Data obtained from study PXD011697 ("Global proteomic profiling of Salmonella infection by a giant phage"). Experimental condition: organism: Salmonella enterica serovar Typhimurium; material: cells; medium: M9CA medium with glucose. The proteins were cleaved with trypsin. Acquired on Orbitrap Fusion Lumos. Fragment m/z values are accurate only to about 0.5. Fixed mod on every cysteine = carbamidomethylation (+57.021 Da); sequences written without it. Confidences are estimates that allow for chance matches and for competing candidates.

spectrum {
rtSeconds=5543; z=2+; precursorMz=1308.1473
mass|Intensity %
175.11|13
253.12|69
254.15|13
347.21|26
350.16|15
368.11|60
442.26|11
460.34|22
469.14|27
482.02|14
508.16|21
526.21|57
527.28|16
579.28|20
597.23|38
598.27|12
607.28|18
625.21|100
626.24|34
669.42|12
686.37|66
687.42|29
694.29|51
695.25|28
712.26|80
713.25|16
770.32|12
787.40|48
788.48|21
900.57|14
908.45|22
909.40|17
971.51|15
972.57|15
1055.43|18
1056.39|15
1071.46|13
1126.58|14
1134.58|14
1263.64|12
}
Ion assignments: 175.11 = y1; 347.21 = y3; 350.16 = b3-NH3; 442.26 = y4-H2O; 460.34 = y4; 508.16 = b5-NH3; 607.28 = b6-NH3; 669.42 = y6-NH3; 686.37 = y6; 687.42 = y6 13C; 694.29 = b7-NH3; 695.25 = b7-NH3 13C; 770.32 = y7-NH3; 787.40 = y7; 788.48 = y7 13C; 900.57 = y8; 971.51 = y9; 1134.58 = y10; 1263.64 = y11
Possible sequences:
#1 NHDTGVSPVFAGGIEYAITPEIATR - fairly confident, 90%
Mass error: -8.7 ppm; Intensity explained: 40%; Backbone bonds with an ion: 9 of 24; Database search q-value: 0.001; Precursor neutral mass: 2614.280 Da